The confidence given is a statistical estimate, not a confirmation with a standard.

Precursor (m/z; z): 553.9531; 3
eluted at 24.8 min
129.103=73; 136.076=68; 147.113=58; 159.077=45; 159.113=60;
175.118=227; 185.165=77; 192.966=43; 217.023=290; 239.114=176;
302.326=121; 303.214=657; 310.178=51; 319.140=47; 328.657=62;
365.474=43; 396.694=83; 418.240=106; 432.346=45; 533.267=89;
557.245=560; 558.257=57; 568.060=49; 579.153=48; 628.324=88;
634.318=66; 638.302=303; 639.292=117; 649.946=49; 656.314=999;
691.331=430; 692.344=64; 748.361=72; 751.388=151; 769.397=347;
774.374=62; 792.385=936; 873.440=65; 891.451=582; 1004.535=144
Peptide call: HTFGNVLVTGTDDKR (high, 99%)
Modifications: none
Chemical formula: C71H114N22O24
Theoretical neutral mass: 1658.8376 Da
Mass error: -0.1 ppm
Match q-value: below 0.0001
Measured neutral mass: 1658.837 Da
Order not fixed by the main ion series: H1-T2, F3-N5
Labelled peaks:
129.103=73 [none]; 136.076=68 [none]; 147.113=58 [none]; 159.077=45 [int(TG)]; 159.113=60 [none];
175.118=227 [y1]; 185.165=77 [none]; 192.966=43 [none]; 217.023=290 [none]; 239.114=176 [b2];
302.326=121 [none]; 303.214=657 [y2]; 310.178=51 [none]; 319.140=47 [int(FGN)]; 328.657=62 [b6^2];
365.474=43 [none]; 396.694=83 [y7^2]; 418.240=106 [y3]; 432.346=45 [none]; 533.267=89 [y4];
557.245=560 [b5]; 558.257=57 [none]; 568.060=49 [none]; 579.153=48 [none]; 628.324=88 [none];
634.318=66 [y5]; 638.302=303 [b6-H2O]; 639.292=117 [b6-NH3]; 649.946=49 [none]; 656.314=999 [b6];
691.331=430 [y6]; 692.344=64 [none]; 748.361=72 [none]; 751.388=151 [b7-H2O]; 769.397=347 [b7];
774.374=62 [y7-H2O]; 792.385=936 [y7]; 873.440=65 [y8-H2O]; 891.451=582 [y8]; 1004.535=144 [y9]

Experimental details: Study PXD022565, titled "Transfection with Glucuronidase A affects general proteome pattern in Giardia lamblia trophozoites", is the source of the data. This one is from Giardia duodenalis assemblage B. Sample details: strain: WBC6; material: trophozoites; genotype: wild type (untransfected); medium: modified TYI-S-33. Proteins were proteolysed with trypsin. Acquisition: HCD on Q Exactive HF.